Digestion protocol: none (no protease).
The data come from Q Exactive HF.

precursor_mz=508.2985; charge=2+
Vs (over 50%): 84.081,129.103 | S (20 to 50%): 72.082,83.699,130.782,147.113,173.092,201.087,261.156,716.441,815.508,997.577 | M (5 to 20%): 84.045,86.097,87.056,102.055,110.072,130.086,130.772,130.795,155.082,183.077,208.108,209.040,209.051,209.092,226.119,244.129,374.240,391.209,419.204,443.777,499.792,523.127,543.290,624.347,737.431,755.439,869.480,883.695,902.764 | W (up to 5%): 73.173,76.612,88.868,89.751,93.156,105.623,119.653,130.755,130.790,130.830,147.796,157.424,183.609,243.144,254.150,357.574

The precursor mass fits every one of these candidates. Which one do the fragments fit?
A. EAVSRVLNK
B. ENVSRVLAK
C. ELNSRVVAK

Which one? A, EAVSRVLNK.

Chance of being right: 99%
Fragment annotation: 72.082 is imm. V, 84.045 is imm. E-H2O, 84.081 is imm. K-NH3, 86.097 is imm. L/I, 87.056 is imm. N, 102.055 is a1, 129.103 is y1-H2O, 130.086 is y1-NH3, 147.113 is y1, 173.092 is a2, 183.077 is b2-H2O, 201.087 is b2, 243.144 is y2-H2O, 244.129 is y2-NH3, 261.156 is y2, 374.240 is y3, 443.777 is y8++, 543.290 is b5, 624.347 is b6-H2O, 716.441 is y6, 737.431 is b7-H2O, 755.439 is b7, 815.508 is y7, 869.480 is b8